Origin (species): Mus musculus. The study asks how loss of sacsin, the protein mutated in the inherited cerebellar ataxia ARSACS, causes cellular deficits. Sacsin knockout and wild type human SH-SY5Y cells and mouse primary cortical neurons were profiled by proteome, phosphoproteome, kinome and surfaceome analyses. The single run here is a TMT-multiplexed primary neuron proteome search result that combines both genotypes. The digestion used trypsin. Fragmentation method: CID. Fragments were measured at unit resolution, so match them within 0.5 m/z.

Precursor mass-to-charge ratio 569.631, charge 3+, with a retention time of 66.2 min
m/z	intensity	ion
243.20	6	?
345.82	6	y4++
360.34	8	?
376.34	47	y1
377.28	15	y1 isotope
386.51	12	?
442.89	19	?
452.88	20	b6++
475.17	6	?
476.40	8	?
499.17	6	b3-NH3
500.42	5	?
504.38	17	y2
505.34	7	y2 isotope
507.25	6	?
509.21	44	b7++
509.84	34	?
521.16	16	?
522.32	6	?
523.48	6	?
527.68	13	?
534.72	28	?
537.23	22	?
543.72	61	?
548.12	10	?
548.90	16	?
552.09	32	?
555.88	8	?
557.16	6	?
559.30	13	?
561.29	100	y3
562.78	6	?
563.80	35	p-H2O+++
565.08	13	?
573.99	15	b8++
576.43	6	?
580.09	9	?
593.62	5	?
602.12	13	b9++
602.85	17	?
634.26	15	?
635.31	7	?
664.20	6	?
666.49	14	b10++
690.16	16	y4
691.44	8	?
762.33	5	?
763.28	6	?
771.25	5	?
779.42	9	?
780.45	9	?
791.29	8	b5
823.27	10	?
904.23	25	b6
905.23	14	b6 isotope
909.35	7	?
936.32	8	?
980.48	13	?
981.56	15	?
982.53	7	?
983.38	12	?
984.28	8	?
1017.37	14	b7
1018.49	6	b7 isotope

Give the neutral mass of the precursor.
Neutral mass = 3 × (m/z − 1.00728) = 1705.871 Da.

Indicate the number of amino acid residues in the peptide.
It has 11 residues.

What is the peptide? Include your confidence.
(tmt)-GNDC(cam)DLLEGQK(tmt)
ID confidence: 99%

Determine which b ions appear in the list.
b5, b6, b7, b8, b9 and b10.

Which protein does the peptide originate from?
Protein odr-4 homolog (Odr4, Q4PJX1), residues 228 to 238.

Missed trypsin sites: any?
No missed sites.